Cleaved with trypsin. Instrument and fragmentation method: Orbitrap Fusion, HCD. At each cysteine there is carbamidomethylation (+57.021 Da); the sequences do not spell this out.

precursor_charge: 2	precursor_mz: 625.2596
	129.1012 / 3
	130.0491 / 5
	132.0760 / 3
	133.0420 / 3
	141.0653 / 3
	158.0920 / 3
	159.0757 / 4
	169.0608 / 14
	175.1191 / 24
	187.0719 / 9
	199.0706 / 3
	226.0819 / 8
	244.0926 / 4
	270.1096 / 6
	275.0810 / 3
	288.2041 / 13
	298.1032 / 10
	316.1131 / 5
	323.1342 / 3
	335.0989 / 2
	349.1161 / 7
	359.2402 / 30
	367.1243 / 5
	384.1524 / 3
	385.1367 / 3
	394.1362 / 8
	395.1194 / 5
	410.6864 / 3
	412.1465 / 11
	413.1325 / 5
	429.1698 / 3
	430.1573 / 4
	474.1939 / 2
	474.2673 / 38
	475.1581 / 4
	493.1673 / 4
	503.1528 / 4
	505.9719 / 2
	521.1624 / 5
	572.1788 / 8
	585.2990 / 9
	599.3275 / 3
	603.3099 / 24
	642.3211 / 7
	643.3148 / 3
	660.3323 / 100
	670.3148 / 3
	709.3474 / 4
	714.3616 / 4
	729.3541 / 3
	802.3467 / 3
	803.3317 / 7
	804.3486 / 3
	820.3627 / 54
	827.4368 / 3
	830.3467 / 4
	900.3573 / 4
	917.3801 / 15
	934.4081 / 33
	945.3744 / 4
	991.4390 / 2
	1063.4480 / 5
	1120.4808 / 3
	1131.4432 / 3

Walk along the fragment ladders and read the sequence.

The neutral mass is 1248.505 Da for the 2+ precursor at m/z 625.2596.

Reading the y ions from the C-terminus, with water plus a proton (19.018) as the start:
y1 175.1191: +156.1013 = R
y2 288.2041: +113.0850 = L/I
y3 359.2402: +71.0361 = A
y4 474.2673: +115.0271 = D
y5 603.3099: +129.0426 = E
y6 660.3323: +57.0224 = G
y7 820.3627: +160.0304 = C(+57.02)
y8 934.4081: +114.0454 = N
y9 1063.4480: +129.0399 = E
The gap from the last y ion to the whole peptide (MH+) is 186.06, which corresponds to possibly W, or A + D, or E + G

b ions read from the N-terminal end; the starting point is a proton (1.007):
b ion 187.0719: +186.0646 = possibly W, or A + D, or E + G
b ion 316.1131: +129.0412 = E
b ion 430.1573: +114.0442 = N

Reading, N- to C-terminus: {186.0646}ENCGEDALR (unresolved stretches are given as masses). Each L may be isoleucine.

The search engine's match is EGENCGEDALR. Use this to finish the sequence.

186.0646 = EG (calculated 186.064)
Total: 1248.504 Da calculated, 1248.505 Da from the precursor.

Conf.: confident
Fragment matches: 133.04 [imm(C(cam))] | 158.09 [y1-NH3] | 159.08 [a2] | 169.06 [b2-H2O] | 175.12 [y1] | 187.07 [b2] | 226.08 [int. EN-H2O] | 244.09 [int. EN] | 275.08 [int. NC] | 288.20 [y2] | 298.10 [b3-H2O] | 316.11 [b3] | 359.24 [y3] | 410.69 [y7^2+] | 412.15 [b4-H2O] | 413.13 [b4-NH3] | 430.16 [b4] | 474.27 [y4] | 572.18 [b5-H2O] | 585.30 [y5-H2O] | 603.31 [y5] | 642.32 [y6-H2O] | 660.33 [y6] | 802.35 [y7-H2O] | 803.33 [y7-NH3] | 820.36 [y7] | 917.38 [y8-NH3] | 934.41 [y8] | 1063.45 [y9]